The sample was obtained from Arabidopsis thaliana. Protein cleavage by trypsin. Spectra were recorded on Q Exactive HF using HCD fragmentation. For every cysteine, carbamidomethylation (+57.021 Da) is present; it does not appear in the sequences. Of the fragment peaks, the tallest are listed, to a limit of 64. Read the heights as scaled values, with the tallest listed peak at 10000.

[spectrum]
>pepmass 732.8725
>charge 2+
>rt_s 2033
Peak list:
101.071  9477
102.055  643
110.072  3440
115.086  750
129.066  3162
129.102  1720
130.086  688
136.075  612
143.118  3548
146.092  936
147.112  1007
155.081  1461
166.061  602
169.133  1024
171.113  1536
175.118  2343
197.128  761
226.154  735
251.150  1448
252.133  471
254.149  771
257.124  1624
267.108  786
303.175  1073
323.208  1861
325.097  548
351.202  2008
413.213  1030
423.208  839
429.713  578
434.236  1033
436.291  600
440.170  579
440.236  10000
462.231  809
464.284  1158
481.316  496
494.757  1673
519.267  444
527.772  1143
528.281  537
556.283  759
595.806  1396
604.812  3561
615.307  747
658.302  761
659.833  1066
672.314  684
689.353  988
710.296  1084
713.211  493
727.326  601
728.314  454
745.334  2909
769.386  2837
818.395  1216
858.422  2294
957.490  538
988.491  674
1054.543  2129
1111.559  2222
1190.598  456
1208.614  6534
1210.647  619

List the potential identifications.
1. GAQPGPVLSW(+31.99)HQR	90%

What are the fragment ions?
440.236 y_3 | 101.071 a_2 | 1208.614 y_10 | 604.812 y_10 2+ | 110.072 Imm-H | 129.066 b_2 | 745.334 y_5 | 175.118 y_1 | 858.422 y_6 | 1111.559 y_9 | 1054.543 y_8 | 351.202 internal PGPV | 257.124 b_3 | 155.081 internal PG | 595.806 y_10-H2O 2+ | 464.284 internal PGPVL | 527.772 y_8 2+ | 303.175 y_2 | 659.833 y_11-H2O 2+ | 169.133 internal PV-CO | 423.208 y_3-NH3 | 254.149 internal GPV | 197.128 internal PV | 658.302 y_4 | 556.283 y_9 2+ | 615.307 internal PVLSW(+31.99) | 727.326 y_5-H2O | 429.713 y_6 2+ | 957.490 y_7 | 252.133 internal PGP | 1190.598 y_10-H2O | 728.314 y_5-NH3 | 519.267 y_8-NH3 2+

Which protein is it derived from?
Receptor-like cytoplasmic kinase 1 (CARK1, Q9LUT0), residues 161 to 173.

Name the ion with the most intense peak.
Assignment for m/z 440.236: y_3, i.e. the last 3 residues (HQR), charge 1+.